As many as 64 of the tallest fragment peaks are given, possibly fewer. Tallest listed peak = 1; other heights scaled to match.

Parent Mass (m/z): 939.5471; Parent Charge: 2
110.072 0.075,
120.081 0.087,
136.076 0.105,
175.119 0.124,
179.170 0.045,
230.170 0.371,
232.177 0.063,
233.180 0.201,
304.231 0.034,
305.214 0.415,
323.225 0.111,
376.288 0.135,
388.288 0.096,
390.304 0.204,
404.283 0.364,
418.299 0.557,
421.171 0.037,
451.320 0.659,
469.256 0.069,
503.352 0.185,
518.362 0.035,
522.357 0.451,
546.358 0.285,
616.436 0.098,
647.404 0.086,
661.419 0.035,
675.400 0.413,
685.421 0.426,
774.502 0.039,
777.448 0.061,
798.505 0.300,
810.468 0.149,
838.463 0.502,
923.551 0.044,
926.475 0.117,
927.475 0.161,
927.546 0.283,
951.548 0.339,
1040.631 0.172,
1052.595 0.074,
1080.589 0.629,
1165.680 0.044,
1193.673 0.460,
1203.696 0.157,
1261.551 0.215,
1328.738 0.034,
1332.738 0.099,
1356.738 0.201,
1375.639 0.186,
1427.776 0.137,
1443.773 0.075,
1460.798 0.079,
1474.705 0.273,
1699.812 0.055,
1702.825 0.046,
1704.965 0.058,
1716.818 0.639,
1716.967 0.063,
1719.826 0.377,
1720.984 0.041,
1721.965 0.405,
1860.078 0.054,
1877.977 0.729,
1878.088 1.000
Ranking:
* [TMTpro]-LQEYIELYAK[TMTpro] [99%]
Modified residues: a TMTpro tag on the N-terminus and a TMTpro tag on K10; Monoisotopic mass: 1877.0795 Da; Share of listed intensity explained: 60%; Protein match: Flavin-containing monooxygenase (FMO3, A0A9F5J7X6); Precursor neutral mass: 1877.080 Da; Residues whose order the peaks leave open: none
Fragment ions:
110.072 0.075 = unknown,
120.081 0.087 = unknown,
136.076 0.105 = imm Y,
175.119 0.124 = unknown,
179.170 0.045 = unknown,
230.170 0.371 = unknown,
232.177 0.063 = unknown,
233.180 0.201 = unknown,
304.231 0.034 = unknown,
305.214 0.415 = intact tag,
323.225 0.111 = unknown,
376.288 0.135 = unknown,
388.288 0.096 = unknown,
390.304 0.204 = a_1,
404.283 0.364 = unknown,
418.299 0.557 = b_1,
421.171 0.037 = internal QEY,
451.320 0.659 = y_1,
469.256 0.069 = unknown,
503.352 0.185 = unknown,
518.362 0.035 = a_2,
522.357 0.451 = y_2,
546.358 0.285 = b_2,
616.436 0.098 = unknown,
647.404 0.086 = a_3,
661.419 0.035 = unknown,
675.400 0.413 = b_3,
685.421 0.426 = y_3,
774.502 0.039 = unknown,
777.448 0.061 = unknown,
798.505 0.300 = y_4,
810.468 0.149 = a_4,
838.463 0.502 = b_4,
923.551 0.044 = a_5,
926.475 0.117 = unknown,
927.475 0.161 = unknown,
927.546 0.283 = y_5,
951.548 0.339 = b_5,
1040.631 0.172 = y_6,
1052.595 0.074 = a_6,
1080.589 0.629 = b_6,
1165.680 0.044 = a_7,
1193.673 0.460 = b_7,
1203.696 0.157 = y_7,
1261.551 0.215 = unknown,
1328.738 0.034 = a_8,
1332.738 0.099 = y_8,
1356.738 0.201 = b_8,
1375.639 0.186 = unknown,
1427.776 0.137 = b_9,
1443.773 0.075 = y_9-NH3,
1460.798 0.079 = y_9,
1474.705 0.273 = unknown,
1699.812 0.055 = unknown,
1702.825 0.046 = unknown,
1704.965 0.058 = unknown,
1716.818 0.639 = unknown,
1716.967 0.063 = unknown,
1719.826 0.377 = unknown,
1720.984 0.041 = unknown,
1721.965 0.405 = unknown,
1860.078 0.054 = unknown,
1877.977 0.729 = unknown,
1878.088 1.000 = parent

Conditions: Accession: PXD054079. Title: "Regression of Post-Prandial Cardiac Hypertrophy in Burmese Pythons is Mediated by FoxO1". The material is from Python bivittatus. Proteins were digested with trypsin. Source instrument: Q Exactive HF-X. Note that fragments of known charge are reported as if singly charged.